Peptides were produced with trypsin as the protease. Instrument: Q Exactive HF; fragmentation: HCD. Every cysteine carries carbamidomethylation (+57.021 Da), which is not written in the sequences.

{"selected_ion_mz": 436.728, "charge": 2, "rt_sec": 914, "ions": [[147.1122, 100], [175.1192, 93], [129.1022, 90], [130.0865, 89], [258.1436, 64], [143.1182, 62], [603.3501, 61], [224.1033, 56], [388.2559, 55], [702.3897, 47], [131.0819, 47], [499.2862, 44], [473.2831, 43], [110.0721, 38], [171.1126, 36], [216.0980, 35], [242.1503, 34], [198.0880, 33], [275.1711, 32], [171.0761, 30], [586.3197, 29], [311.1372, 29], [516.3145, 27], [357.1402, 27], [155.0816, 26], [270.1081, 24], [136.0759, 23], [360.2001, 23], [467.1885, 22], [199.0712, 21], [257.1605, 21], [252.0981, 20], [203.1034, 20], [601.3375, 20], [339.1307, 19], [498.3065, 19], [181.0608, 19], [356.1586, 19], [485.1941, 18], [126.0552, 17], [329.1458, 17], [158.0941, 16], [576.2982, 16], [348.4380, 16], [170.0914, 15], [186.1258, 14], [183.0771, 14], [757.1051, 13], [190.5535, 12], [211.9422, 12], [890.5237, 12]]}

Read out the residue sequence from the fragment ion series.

The neutral mass calculated from the precursor m/z 436.728 and charge 2+ is 871.441 Da.

y series from the C-terminal end, starting value H2O + H+ (19.018):
y1 147.1122: +128.0944 = K
y2 275.1711: +128.0589 = Q
y3 388.2559: +113.0848 = L/I
y4 516.3145: +128.0586 = Q
y5 603.3501: +87.0356 = S
Spacing between the final y ion and MH+: 269.10 = a gap that this step does not resolve

With a proton (1.007) as the starting point, the b ladder from the N-terminus reads:
b(n) 155.0816: +154.0743 = possibly G + P
b(n) 270.1081: +115.0265 = D
b(n) 357.1402: +87.0321 = S
b(n) 485.1941: +128.0539 = Q
(MH+ - H2O) less the final b ion: 369.24 = a gap that this step does not resolve

So far the sequence reads [154.0743]DSQLQK, with masses in place of the unread parts. Mass does not tell L from I, so L stands for either.

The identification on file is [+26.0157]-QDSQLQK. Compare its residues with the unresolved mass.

- [+26.0157]-Q: calculated 154.074, observed 154.0743
The peptide's calculated mass is 871.440 Da.

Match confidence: 90%
Ion assignments:
* 147.1122 = y1
* 129.1022 = y1-18
* 130.0865 = y1-17
* 258.1436 = y2-17
* 603.3501 = y5
* 388.2559 = y3
* 499.2862 = y4-17
* 275.1711 = y2
* 586.3197 = y5-17
* 516.3145 = y4
* 357.1402 = b3
* 155.0816 = b1
* 270.1081 = b2
* 467.1885 = b4-18
* 257.1605 = y2-18
* 252.0981 = b2-18
* 339.1307 = b3-18
* 498.3065 = y4-18
* 485.1941 = b4
* 329.1458 = a3